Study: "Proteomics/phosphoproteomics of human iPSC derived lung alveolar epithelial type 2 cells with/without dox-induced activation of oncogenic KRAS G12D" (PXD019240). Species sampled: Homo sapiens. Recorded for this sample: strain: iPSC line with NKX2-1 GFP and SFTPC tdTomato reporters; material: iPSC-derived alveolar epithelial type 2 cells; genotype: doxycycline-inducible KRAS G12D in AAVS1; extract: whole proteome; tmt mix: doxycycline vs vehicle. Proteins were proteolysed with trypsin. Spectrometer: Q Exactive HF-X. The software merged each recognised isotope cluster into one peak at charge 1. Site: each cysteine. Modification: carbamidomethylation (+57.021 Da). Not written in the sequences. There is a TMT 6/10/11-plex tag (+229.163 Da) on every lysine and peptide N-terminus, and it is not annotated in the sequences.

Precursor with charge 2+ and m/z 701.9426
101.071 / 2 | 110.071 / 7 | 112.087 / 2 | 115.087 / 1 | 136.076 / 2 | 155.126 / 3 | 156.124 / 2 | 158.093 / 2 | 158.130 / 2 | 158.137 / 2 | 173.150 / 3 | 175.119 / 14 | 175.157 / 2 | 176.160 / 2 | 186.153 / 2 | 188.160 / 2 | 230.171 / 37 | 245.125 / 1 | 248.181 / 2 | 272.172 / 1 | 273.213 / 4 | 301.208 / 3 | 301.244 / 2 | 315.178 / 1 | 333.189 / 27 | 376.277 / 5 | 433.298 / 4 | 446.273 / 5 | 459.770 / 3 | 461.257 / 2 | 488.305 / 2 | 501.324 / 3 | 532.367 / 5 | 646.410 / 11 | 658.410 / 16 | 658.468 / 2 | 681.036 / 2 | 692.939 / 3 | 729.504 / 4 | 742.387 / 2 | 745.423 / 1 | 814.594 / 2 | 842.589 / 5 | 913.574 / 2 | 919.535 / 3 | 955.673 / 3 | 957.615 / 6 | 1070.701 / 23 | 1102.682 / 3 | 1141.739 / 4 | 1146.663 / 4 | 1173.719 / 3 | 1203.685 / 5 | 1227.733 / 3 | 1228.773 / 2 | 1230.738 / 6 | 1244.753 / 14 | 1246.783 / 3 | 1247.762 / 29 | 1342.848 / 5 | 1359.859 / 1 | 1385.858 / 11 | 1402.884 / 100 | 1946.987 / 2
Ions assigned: 175.119 is y1; 333.189 is y3; 745.423 is y7; 1102.682 is y8; 301.208 is b1; 658.468 is b2; 729.504 is b3; 842.589 is b4; 955.673 is b5; 1070.701 is b6; 1141.739 is b7; 1228.773 is b8; 158.093 is y1-NH3; 245.125 is y2-NH3; 315.178 is y3-H2O; 273.213 is a1; 814.594 is a4; 692.939 is p-H2O++; 1402.884 is p; 112.087 is imm R-NH3; 230.171 is cleaved tag
Sequence: AKAILDASR
Confidence: 0.99
Formula: C56[13C]8H113N15[15N]2O17
Calculated monoisotopic mass: 1401.8709 Da
Error: -0.2 ppm
Intensity explained: 56%
Protein: Nucleolar protein 56 (NOP56, O00567)
Protein positions: 241-249
Organism: Homo sapiens
Measured neutral mass: 1401.871 Da